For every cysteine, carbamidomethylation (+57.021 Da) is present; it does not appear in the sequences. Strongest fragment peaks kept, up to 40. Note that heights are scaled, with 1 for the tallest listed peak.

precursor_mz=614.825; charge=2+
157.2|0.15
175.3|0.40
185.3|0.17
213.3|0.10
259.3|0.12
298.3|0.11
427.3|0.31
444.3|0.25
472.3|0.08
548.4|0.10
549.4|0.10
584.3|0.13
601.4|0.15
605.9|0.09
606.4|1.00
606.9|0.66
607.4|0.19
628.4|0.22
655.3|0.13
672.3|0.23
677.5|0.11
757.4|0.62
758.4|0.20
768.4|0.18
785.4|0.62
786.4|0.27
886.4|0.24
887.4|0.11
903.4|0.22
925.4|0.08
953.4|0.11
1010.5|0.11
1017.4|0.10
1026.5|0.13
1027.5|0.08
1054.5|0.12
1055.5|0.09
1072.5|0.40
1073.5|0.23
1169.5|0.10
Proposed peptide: RWEEAIPATR [0.99]
Mods: none; Elemental formula: C54H85N17O16; Matched intensity: 56%; From protein: 5-methyltetrahydropteroyltriglutamate--homocysteine methyltransferase (metE, Q117R7); Protein positions: 723-732; Order not fixed by the main ion series: P7-A8
Fragment annotation:
y1: 175.3
y4 or a3: 444.3
b3: 472.3
b4-NH3: 584.3
b4: 601.4
prec-H2O^2: 605.9
y6: 628.4
b5-NH3: 655.3
b5: 672.3
y7: 757.4
y7 M+1: 758.4
b6-NH3: 768.4
b6: 785.4
b6 M+1: 786.4
y8: 886.4
y8 M+1: 887.4
b8: 953.4
a9: 1026.5
b9: 1054.5
y9: 1072.5
y9 M+1: 1073.5

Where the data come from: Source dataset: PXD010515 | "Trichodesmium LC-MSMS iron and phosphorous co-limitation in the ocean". This sample is of Trichodesmium erythraeum IMS101 origin. The sample: strain: IMS101. Protease: trypsin. Which instrument? Orbitrap Fusion. MS2 resolution: low (0.5 m/z tolerance).